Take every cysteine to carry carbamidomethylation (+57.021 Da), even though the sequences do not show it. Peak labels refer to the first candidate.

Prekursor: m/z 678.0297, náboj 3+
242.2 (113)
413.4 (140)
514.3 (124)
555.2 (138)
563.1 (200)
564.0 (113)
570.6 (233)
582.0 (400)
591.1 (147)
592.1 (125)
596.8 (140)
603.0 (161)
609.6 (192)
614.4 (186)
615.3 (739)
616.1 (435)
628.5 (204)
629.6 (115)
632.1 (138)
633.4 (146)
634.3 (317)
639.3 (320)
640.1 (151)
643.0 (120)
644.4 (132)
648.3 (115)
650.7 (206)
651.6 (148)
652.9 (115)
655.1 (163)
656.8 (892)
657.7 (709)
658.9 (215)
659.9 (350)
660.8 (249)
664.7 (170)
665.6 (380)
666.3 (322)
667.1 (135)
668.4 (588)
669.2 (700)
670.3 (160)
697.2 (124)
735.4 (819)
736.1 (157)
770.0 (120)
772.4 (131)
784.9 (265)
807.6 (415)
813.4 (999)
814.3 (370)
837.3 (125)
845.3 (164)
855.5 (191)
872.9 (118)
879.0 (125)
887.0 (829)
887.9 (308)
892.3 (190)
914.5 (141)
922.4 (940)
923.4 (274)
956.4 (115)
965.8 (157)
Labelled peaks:
- y10^2+, 514.3
- y12^2+ +DL, 628.5
- y14^2+ +TL, 735.4
- y15^2+ +V, 784.9
- y16^2+ +G, 813.4
- y17^2+ +M[Oxidation], 887.0
- y18^2+ +A, 922.4
- b9, 892.3
- b13^2+, 668.4
- b3-H2O, 242.2
- y8^2+ or y12-H2O^3+, 413.4
Possible identities: {"TSAM[Oxidation]GVTLDLSDKPVGLGVR": "99%"}
PTMs: oxidation on M4 | Calculated mass: 2031.0670 Da | Bond coverage: 9 of 19 | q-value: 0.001 | Organism: Ceratopteris richardii | Measured neutral mass: 2031.067 Da | Termini: one end was not made by the enzyme | Residues the ladder does not order: T1-S2, T7-L8, S11-K13, P14-R20

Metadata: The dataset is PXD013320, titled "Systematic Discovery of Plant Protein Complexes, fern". Source organism: Ceratopteris richardii. Recorded for this sample: run type: fraction series; material: frond extract; extract: native extract, size exclusion chromatography. Peptides were generated by digestion with trypsin. Measured on Orbitrap Fusion. Expect fragment mass errors of up to 0.5 m/z.